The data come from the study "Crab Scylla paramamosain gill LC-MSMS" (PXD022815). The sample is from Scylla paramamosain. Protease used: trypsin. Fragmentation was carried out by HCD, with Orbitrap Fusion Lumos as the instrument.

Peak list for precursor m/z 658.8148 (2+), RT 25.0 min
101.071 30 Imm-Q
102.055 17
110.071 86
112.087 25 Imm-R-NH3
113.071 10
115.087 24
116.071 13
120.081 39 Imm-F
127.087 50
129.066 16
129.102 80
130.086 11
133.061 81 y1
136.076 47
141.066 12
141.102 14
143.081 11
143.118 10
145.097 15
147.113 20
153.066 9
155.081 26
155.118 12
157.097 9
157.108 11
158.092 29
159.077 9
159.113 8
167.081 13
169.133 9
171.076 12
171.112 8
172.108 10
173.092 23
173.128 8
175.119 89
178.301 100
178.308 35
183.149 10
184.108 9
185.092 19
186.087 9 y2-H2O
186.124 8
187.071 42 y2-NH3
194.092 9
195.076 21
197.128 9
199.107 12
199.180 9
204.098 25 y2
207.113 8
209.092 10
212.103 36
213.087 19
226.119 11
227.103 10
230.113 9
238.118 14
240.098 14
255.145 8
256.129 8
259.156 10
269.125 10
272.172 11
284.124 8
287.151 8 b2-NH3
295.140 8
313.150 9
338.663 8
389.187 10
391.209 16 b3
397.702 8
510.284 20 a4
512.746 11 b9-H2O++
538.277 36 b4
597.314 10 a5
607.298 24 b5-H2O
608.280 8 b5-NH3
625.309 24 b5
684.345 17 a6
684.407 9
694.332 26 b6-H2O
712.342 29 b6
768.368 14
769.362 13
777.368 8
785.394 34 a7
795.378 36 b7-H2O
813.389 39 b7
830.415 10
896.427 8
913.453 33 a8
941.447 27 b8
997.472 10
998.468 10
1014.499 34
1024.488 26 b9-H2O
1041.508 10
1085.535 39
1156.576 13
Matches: {"RFSFSSTQTAAN": "very high"}
Theoretical neutral mass: 1315.6157 Da
Intensity explained: 33%
Protein: N-myc downstream regulated (O3P69_004730, A0AAW0UAY8)
Species: Scylla paramamosain
Precursor neutral mass: 1315.615 Da
Residues the ladder does not order: R1-S3, T9-A10